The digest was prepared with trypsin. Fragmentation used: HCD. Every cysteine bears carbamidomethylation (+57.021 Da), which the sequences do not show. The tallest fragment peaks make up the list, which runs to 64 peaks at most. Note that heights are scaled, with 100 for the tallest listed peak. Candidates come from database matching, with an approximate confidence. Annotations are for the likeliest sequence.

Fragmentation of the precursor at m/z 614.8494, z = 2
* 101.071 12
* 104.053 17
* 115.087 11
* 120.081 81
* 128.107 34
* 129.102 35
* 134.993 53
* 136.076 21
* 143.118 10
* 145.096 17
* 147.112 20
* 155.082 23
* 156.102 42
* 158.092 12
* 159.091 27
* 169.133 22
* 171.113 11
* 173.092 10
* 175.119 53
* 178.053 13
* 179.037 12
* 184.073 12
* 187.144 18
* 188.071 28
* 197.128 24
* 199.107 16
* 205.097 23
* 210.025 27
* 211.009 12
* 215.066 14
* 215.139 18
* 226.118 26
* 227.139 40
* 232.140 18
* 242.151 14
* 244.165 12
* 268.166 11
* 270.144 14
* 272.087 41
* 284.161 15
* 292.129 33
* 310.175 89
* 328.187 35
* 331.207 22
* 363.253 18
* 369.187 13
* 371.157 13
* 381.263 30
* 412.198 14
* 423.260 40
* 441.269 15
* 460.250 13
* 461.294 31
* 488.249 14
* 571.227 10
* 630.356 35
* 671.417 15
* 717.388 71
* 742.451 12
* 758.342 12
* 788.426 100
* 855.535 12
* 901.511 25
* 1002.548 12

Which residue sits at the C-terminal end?
Arginine, i.e. R.

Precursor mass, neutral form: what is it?
1227.684 Da. Working: subtract the proton mass 1.00728 from the m/z, then multiply by 2.

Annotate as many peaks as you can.
788.426 is y8, 310.175 is b3-H2O, 717.388 is y7, 175.119 is y1, 156.102 is b1, 423.260 is b4-H2O, 227.139 is b2, 630.356 is y6, 328.187 is b3, 128.107 is a1, 901.511 is y9, 197.128 is int TL-H2O, 155.082 is int AT-H2O, 331.207 is y3, 187.144 is int TL-CO, 232.140 is y2, 215.139 is int TL, 145.096 is int AT-CO, 441.269 is b4, 460.250 is y4, 1002.548 is y10, 158.092 is y1-NH3, 171.113 is int GL, 143.118 is int GL-CO, 173.092 is int AT

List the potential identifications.
(ac)-IATLASGLEVGR - secure

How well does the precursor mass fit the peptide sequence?
Expected m/z 614.8484; deviation +1.6 ppm.

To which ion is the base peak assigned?
Assignment for m/z 788.426: y8, i.e. the last 8 residues (ASGLEVGR), charge 1+.

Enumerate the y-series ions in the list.
y1, y2, y3, y4, y6, y7, y8, y9 and y10.

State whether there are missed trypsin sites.
No.